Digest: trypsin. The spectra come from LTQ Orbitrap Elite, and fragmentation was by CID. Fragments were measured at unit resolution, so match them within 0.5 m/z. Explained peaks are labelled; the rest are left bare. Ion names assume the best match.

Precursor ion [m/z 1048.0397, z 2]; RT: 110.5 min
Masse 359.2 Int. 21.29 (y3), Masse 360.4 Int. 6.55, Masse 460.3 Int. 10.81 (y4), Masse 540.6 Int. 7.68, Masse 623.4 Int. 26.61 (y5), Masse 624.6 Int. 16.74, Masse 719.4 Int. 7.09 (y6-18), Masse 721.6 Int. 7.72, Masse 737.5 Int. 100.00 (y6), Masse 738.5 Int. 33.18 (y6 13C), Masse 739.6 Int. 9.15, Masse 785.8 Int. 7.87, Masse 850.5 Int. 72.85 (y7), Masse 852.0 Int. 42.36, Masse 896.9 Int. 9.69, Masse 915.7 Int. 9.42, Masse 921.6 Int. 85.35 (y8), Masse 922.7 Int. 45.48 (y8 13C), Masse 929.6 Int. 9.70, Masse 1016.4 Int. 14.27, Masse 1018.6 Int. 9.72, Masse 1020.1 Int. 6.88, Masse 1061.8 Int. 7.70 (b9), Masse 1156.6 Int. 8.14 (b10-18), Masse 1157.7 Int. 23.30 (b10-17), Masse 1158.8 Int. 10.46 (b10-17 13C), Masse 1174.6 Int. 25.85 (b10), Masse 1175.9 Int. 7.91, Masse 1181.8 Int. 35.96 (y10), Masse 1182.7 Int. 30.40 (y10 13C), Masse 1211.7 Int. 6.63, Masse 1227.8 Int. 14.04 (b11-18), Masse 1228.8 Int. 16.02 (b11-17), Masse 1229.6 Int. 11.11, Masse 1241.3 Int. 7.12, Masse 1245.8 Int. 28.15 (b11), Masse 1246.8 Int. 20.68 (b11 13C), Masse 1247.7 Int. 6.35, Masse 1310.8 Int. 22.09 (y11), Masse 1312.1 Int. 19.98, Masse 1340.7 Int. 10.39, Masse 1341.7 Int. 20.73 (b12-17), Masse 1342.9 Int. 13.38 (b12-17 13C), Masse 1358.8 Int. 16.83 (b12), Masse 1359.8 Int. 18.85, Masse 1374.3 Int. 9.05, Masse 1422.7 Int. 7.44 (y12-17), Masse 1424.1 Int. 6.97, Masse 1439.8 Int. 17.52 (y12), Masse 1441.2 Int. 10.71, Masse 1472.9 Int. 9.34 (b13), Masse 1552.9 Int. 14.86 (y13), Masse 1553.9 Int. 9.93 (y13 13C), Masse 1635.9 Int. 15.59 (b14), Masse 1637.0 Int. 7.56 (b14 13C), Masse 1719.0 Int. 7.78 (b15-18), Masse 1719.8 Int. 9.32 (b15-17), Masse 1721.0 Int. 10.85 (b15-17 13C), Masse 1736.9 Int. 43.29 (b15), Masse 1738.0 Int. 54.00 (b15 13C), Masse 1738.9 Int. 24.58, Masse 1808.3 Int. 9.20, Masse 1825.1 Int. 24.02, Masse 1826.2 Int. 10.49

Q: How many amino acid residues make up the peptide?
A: Its length is 18 residues.

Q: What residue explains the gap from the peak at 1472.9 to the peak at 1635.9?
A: The residue matching the gap of 163.0 is tyrosine (Y), residue mass 163.1.

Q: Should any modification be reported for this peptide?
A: No, nothing to report.

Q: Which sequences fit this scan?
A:
1. LNTDVLEEFLALNYTSPR (99%)

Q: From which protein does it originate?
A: Uncharacterized protein (LOC123077432, A0A3B6GPC9, Triticum aestivum), residues 290 to 307; it is shared, with other genes numbering 2.

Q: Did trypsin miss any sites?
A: None present.